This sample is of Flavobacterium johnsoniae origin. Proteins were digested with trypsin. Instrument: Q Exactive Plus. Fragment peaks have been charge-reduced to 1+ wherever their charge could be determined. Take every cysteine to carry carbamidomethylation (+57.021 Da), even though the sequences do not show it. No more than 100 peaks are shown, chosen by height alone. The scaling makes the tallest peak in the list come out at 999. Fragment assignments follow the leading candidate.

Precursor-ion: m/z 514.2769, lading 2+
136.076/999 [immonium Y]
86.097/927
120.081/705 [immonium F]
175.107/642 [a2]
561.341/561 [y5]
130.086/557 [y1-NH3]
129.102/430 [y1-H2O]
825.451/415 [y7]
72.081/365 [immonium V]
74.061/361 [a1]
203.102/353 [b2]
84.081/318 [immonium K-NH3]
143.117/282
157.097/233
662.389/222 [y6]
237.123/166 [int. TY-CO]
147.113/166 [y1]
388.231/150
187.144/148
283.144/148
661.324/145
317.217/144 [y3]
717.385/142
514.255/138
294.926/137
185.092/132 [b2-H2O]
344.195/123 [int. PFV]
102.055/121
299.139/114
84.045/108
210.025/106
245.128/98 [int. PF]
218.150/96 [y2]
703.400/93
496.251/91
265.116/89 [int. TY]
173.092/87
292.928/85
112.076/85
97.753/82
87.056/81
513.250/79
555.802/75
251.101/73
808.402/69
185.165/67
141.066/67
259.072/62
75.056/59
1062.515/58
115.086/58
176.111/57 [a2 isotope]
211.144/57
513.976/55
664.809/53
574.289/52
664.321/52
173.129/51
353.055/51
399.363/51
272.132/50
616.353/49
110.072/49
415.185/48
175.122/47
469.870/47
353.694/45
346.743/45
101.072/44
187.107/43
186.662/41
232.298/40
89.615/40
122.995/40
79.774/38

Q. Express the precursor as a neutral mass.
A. 1026.539 Da [(m/z − 1.00728) × 2].

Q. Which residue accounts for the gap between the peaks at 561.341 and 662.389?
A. Between the peaks lies a gap of 101.048, matching threonine (T), for which the residue mass is 101.048.

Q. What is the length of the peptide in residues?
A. It has 9 residues.

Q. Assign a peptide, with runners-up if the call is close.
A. TTYTPFVAK
Estimated confidence: 0.99
Also possible: none

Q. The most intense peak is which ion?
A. m/z 136.076 is immonium Y: the immonium ion of tyrosine.

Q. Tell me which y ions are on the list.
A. y1, y2, y3, y5, y6 and y7.

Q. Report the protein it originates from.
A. Beta-glucosidase (SAMN05444388_104193, A0A1M5MJ24), residues 472 to 480.